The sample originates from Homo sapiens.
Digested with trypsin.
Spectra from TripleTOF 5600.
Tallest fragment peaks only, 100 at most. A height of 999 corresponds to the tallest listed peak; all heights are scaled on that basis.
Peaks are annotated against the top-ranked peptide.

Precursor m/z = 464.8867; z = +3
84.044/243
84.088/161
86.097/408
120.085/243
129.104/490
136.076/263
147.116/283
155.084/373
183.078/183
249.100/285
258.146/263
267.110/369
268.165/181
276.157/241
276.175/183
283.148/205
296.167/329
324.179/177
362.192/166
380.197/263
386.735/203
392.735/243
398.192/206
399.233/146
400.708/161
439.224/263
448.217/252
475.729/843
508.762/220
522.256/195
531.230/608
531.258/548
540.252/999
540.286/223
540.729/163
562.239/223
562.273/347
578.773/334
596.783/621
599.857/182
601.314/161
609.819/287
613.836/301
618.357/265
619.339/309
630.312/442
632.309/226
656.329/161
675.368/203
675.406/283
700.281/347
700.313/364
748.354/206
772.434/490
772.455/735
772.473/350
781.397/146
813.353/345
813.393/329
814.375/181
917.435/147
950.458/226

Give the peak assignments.
147.116 = y1 +K, 276.157 = y2 +E, 439.224 = y3 +Y, 700.313 = y5 +C[Carbamidomethyl]T, 813.393 = y6 +L, 950.458 = y7 +H, 475.729 = y7²⁺, 540.252 = y8²⁺ +E, 596.783 = y9²⁺ +L, 632.309 = y10²⁺ +A, 129.104 = y1-H2O, 258.146 = y2-H2O, 522.256 = y4-H2O, 398.192 = y6-H2O²⁺, 183.078 = b2-H2O, 296.167 = b3-H2O, 562.273 = b5-H2O, 675.368 = b6-H2O, 380.197 = int. LEH, 84.044 = E-H2O immonium, 86.097 = L/I immonium, 136.076 = Y immonium

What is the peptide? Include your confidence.
EALEHLC[Carbamidomethyl]TYEK
Est. probability: 0.99
Next best: none in contention

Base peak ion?
The peak at m/z 540.252 comes from y8²⁺, that is, the last 8 residues (EHLCTYEK), charge 2+.

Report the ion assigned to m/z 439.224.
The identity of the m/z 439.224 peak is y3: the last 3 residues (YEK), charge 1+.

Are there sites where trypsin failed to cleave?
None present.

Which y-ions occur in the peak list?
y1, y2, y3, y5, y6, y7, y8, y9 and y10.